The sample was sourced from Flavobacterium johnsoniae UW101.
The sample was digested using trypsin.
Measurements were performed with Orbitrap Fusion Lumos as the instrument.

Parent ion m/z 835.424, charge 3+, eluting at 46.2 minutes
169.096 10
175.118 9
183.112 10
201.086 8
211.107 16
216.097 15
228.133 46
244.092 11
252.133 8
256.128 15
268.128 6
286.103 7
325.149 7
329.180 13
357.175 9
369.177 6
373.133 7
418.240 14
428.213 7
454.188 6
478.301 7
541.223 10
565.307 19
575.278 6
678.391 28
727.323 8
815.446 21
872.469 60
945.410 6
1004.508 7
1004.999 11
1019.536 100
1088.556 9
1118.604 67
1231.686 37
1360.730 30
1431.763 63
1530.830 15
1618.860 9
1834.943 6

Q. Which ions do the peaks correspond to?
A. [(169.10, "internal PA"), (175.12, "y1"), (201.09, "internal AE"), (211.11, "b2-NH3"), (216.10, "internal NT"), (228.13, "b2"), (256.13, "internal PAS"), (329.18, "b3"), (357.18, "internal TPAS"), (418.24, "y4"), (565.31, "y5"), (678.39, "y6"), (815.45, "y7"), (872.47, "y8"), (1004.51, "y19++"), (1019.54, "y9"), (1088.56, "y21++"), (1118.60, "y10"), (1231.69, "y11"), (1360.73, "y12"), (1431.76, "y13"), (1530.83, "y14")]

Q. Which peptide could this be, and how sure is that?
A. INTPASSSESVAELVFGHLFSGVR (very high, 99%)

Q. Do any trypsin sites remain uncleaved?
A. No missed sites.

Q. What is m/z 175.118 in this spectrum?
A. Peak at m/z 175.118, assigned y1: the last residue (R), charge 1+.

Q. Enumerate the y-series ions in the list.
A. y1, y4, y5, y6, y7, y8, y9, y10, y11, y12, y13, y14, y19 and y21.

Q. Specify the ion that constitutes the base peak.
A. m/z 1019.536 corresponds to y9, i.e. the last 9 residues (FGHLFSGVR), charge 1+.